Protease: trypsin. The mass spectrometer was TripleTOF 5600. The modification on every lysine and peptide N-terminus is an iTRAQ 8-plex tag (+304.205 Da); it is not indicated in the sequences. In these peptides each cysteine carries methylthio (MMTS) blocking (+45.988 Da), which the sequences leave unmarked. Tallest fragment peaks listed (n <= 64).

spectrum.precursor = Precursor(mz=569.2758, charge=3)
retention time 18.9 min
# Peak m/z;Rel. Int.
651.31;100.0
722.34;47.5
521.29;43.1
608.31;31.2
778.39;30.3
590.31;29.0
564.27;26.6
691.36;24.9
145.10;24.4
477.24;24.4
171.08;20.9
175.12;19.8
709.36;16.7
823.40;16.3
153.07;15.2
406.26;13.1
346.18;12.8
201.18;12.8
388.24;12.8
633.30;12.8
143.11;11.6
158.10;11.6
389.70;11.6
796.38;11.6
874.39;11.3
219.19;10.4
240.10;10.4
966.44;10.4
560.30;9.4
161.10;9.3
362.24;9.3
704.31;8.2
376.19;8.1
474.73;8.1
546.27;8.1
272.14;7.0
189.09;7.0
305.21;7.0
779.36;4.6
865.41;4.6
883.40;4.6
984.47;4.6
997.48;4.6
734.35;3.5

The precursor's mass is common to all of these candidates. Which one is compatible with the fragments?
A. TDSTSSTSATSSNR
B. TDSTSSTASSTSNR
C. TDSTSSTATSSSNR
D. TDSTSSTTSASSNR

B: TDSTSSTASSTSNR.

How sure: very strong, 99%
Fragment assignments:
m/z 175.12: y1
m/z 376.19: y3
m/z 477.24: y4
m/z 564.27: y5
m/z 651.31: y6
m/z 722.34: y7
m/z 823.40: y8
m/z 406.26: b1
m/z 521.29: b2
m/z 608.31: b3
m/z 709.36: b4
m/z 984.47: b7
m/z 272.14: y2-NH3
m/z 546.27: y5-H2O
m/z 633.30: y6-H2O
m/z 590.31: b3-H2O
m/z 691.36: b4-H2O
m/z 778.39: b5-H2O
m/z 865.41: b6-H2O
m/z 305.21: cleaved tag